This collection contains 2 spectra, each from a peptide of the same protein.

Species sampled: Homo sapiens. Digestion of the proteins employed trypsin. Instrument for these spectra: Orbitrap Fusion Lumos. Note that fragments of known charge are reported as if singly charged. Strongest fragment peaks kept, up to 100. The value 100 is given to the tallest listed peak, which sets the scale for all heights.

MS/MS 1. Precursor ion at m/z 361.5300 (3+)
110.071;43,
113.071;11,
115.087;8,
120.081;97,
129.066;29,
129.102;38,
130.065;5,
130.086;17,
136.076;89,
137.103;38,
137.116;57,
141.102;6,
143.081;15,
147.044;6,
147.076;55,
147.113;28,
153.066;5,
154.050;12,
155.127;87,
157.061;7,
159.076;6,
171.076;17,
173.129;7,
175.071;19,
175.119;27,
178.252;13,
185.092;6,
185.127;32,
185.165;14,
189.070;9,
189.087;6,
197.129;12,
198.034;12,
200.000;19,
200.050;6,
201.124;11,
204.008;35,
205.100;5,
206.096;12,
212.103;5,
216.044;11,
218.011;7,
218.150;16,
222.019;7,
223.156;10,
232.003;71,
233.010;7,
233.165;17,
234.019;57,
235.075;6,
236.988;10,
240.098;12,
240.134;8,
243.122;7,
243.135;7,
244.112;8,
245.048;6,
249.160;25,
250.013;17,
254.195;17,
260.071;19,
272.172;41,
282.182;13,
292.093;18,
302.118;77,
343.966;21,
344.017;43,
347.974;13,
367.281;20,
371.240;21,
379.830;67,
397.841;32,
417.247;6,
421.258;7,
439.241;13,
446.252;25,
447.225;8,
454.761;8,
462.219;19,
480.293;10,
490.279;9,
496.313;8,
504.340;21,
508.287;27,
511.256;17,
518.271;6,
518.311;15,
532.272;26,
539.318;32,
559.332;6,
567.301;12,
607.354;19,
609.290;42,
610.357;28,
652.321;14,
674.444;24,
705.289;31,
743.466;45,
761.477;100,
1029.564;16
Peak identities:
155.127  y1 +K(+8)
254.195  y2 +V
367.281  y3 +L
504.340  y4 +H
674.444  y6 +GL
761.477  y7 +S
454.761  y8++ +M(ox)
175.071  b2 +SS
137.116  y1-H2O
743.466  y7-H2O
157.061  b2-H2O
147.076  a2
421.258  int. GLHL
110.071  imm. H
Best candidate: SSM(ox)SGLHLVK(+8)
Probability correct: 0.99

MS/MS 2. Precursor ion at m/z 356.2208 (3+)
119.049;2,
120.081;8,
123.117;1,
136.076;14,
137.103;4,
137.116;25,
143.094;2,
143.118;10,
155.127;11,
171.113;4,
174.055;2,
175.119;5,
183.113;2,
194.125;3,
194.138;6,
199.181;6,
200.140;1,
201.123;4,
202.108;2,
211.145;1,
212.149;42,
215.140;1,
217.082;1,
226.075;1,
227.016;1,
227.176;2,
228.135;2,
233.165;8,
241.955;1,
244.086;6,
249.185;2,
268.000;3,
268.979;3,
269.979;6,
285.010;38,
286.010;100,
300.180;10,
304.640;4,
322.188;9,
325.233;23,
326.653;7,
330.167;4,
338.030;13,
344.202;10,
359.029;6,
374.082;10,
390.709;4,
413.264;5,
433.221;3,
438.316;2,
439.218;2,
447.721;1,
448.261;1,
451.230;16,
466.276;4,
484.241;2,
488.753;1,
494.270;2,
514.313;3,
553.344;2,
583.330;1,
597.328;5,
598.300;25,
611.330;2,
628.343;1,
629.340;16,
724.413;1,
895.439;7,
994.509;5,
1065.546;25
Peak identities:
155.127  y1 +K(+8)
212.149  y2 +G
325.233  y3 +I
438.316  y4 +I
553.344  y5 +D
300.180  b2 +YK(+8)
413.264  b3 +I
514.313  b4 +T
629.340  b5 +D
137.116  y1-H2O
194.138  y2-H2O
611.330  b5-H2O
724.413  b6-H2O
330.167  int. ITD
466.276  int. K(+8)ITD
136.076  imm. Y
Best candidate: YK(+8)ITDIIGK(+8)
Probability correct: 0.99

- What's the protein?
  Acetyl-CoA carboxylase 1 (ACACA, Q13085).